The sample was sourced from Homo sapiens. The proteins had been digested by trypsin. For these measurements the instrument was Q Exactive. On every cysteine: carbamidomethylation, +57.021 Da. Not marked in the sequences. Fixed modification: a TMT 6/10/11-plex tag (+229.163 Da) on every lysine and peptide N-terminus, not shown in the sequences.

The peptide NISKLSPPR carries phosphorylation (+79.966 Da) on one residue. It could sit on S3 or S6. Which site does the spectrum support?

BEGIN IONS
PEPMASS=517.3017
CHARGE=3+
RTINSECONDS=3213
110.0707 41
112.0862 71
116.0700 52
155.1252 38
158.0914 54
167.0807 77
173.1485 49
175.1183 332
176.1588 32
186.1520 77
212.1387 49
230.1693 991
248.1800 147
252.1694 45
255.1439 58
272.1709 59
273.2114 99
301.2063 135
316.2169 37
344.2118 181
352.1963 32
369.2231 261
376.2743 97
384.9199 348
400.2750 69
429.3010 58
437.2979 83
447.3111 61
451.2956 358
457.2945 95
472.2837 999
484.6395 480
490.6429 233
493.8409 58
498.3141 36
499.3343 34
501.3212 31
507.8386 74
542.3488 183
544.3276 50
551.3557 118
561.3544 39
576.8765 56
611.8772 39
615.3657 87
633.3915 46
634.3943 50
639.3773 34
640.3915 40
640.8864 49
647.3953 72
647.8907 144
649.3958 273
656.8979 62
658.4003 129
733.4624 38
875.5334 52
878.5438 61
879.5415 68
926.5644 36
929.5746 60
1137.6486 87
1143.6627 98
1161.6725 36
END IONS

The ion evidence from b(4)++ at 451.2956, b(5)++ at 507.8386 and b(3)+ at 544.3276 matches a modified S6 and not a modification on S3. Localized to S6: NISKLS[Phospho]PPR.

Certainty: 0.99
Peak identities:
* 175.1183 = y(1)+
* 272.1709 = y(2)+
* 369.2231 = y(3)+
* 344.2118 = b(1)+
* 457.2945 = b(2)+
* 544.3276 = b(3)+
* 451.2956 = b(4)++
* 507.8386 = b(5)++
* 158.0914 = y(1)-NH3+
* 255.1439 = y(2)-NH3+
* 352.1963 = y(3)-NH3+
* 498.3141 = y(7)-H3PO4++
* 542.3488 = b(6)-H3PO4++
* 316.2169 = a(1)+
* 429.3010 = a(2)+
* 484.6395 = precursor-H3PO4+++
* 112.0862 = imm R-NH3
* 230.1693 = cleaved tag